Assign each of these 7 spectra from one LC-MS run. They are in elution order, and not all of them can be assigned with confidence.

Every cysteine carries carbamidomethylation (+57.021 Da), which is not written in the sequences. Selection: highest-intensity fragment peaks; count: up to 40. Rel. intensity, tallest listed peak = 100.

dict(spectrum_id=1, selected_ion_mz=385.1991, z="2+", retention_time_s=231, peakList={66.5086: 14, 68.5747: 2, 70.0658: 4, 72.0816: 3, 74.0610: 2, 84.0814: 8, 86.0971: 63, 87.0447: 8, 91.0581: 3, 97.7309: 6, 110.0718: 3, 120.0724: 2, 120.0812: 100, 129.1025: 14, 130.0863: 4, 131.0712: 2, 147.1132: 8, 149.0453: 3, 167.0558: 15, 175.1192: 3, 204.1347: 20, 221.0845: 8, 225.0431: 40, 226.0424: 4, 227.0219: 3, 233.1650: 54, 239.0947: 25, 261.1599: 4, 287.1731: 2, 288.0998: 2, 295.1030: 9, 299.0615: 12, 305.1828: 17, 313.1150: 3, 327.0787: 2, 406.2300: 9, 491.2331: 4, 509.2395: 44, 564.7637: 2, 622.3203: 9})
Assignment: unassigned

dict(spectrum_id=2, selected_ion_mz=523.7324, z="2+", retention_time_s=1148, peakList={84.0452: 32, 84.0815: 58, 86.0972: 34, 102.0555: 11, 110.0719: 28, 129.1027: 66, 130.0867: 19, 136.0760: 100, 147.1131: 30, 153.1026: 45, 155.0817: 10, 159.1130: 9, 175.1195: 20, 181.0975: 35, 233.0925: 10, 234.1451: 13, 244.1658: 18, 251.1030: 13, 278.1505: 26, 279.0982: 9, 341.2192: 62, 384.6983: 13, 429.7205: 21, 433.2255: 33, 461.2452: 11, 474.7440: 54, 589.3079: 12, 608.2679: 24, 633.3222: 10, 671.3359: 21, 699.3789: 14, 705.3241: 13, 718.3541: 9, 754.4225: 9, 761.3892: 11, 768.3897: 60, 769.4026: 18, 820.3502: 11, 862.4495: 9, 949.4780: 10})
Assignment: no peptide assigned

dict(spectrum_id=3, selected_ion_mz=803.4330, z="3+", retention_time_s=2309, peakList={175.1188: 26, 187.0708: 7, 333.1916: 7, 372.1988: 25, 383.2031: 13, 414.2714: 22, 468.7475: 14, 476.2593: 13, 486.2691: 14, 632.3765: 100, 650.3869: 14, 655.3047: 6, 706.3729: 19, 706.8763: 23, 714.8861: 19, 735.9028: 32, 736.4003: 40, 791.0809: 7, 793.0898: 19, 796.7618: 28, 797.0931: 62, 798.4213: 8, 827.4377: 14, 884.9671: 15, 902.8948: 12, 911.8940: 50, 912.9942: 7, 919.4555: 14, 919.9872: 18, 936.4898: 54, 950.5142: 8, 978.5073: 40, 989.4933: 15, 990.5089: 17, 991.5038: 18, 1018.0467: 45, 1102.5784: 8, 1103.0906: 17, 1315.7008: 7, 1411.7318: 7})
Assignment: no reliable match

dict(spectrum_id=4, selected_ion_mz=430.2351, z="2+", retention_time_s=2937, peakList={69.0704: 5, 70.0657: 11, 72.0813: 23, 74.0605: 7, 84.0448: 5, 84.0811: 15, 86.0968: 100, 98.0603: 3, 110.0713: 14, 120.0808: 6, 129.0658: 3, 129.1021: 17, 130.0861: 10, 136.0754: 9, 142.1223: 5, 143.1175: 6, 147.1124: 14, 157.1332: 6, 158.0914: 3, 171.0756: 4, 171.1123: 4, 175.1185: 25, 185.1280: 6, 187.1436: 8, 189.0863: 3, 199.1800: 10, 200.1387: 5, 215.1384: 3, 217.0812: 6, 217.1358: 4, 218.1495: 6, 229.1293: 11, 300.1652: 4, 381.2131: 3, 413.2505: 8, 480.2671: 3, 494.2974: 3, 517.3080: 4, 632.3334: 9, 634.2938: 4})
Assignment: no confident match

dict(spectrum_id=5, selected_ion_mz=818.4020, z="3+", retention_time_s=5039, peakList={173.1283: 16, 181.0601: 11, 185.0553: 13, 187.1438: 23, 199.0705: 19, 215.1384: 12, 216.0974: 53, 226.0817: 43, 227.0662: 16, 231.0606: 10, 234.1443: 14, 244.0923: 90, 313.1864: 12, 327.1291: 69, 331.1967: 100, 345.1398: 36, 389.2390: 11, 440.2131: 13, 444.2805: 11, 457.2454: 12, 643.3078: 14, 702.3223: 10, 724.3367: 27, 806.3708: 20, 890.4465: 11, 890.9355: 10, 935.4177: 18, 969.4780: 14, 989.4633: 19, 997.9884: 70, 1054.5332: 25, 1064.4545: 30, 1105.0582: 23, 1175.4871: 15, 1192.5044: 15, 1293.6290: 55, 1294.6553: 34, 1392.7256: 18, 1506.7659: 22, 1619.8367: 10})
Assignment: no reliable match

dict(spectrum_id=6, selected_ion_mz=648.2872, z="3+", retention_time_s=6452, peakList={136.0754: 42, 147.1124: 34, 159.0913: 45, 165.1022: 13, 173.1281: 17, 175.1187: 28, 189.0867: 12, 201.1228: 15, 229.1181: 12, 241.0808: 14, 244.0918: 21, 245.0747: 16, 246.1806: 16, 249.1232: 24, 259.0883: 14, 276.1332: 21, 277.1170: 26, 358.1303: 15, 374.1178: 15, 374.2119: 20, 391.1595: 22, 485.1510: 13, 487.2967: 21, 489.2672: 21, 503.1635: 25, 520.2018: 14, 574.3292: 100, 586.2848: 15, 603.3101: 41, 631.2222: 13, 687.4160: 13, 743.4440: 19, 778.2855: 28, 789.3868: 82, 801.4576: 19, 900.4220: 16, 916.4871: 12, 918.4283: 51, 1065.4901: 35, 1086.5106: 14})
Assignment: unassigned
Several fragments fit a peptide of similar m/z: TSIDAYDNFDNISLAQR, charge 3, m/z 648.31; its peaks: 175.1187 y1, 189.0867 b2, 374.2119 y3, 487.2967 y4, 574.3292 y5, 687.4160 y6, 801.4576 y7, 916.4871 y8

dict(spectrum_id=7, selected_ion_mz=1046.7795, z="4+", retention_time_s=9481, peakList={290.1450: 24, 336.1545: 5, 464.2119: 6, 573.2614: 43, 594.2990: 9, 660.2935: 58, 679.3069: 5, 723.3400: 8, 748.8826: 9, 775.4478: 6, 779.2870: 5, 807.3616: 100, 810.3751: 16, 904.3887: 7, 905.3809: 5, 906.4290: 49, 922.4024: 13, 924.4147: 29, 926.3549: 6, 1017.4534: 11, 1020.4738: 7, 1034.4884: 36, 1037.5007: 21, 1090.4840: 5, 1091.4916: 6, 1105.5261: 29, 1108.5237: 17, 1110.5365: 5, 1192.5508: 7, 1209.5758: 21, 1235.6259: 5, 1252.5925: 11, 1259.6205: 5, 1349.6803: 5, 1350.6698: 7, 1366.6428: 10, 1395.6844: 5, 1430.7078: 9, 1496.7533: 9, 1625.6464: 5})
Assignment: no confident match

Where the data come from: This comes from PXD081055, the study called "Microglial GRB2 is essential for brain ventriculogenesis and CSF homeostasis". The sample was taken from Mus musculus. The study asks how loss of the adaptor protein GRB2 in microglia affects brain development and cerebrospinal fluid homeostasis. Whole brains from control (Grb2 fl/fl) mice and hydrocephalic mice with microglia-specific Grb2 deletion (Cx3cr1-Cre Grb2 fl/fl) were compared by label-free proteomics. Protease used: trypsin. The mass spectrometer used was Q Exactive Plus, with HCD as the fragmentation method.